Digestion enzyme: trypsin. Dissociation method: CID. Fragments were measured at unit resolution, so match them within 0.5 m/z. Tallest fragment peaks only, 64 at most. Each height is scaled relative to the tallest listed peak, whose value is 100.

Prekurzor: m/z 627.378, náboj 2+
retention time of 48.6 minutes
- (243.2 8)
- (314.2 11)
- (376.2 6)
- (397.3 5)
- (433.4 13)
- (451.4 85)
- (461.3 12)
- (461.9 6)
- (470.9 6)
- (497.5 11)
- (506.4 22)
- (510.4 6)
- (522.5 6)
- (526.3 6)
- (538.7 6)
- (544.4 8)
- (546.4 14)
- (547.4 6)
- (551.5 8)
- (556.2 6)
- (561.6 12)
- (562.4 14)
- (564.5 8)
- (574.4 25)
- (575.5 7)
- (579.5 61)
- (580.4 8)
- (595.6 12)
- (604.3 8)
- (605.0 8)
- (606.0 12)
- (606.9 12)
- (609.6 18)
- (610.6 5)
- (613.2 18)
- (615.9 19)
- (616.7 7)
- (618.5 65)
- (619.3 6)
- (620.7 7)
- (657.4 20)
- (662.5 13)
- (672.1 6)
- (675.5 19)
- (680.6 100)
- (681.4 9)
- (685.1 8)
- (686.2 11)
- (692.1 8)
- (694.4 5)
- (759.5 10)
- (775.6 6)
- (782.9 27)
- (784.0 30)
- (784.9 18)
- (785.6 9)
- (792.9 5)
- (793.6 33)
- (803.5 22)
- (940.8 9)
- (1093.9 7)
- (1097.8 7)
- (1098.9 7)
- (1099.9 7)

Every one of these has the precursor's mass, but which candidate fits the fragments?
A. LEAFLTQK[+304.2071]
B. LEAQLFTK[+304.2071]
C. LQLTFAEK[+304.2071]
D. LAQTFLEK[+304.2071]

It is A, LEAFLTQK[+304.2071].

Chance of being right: 0.99
Ion assignments: 451.4: y1, 579.5: y2, 680.6: y3, 793.6: y4, 397.3: y4++, 940.8: y5, 470.9: y5++, 506.4: y6++, 243.2: b2, 314.2: b3, 461.3: b4, 574.4: b5, 675.5: b6, 803.5: b7, 562.4: y2-NH3, 662.5: y3-H2O, 775.6: y4-H2O, 461.9: y5-H2O++, 657.4: b6-H2O, 785.6: b7-H2O, 546.4: a5, 433.4: y1-H2O or a4, 618.5: prec-H2O++, 575.5: b5 M+1, 580.4: y2 M+1, 681.4: y3 M+1